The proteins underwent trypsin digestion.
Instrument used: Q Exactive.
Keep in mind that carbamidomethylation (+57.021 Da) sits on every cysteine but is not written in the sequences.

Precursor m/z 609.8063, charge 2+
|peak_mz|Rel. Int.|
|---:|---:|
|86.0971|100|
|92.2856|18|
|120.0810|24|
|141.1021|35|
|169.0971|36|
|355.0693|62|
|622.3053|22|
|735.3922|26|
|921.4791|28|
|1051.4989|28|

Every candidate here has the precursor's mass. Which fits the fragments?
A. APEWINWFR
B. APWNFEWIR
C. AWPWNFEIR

APEWINWFR, option A. b and y ions matched to peaks: 4 for A, 1 for B and 0 for C.

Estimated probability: 99%
Fragment assignments: immonium L/I at 86.0971; immonium F at 120.0810; a2+ at 141.1021; b2+ at 169.0971; y4+ at 622.3053; y5+ at 735.3922; y6+ at 921.4791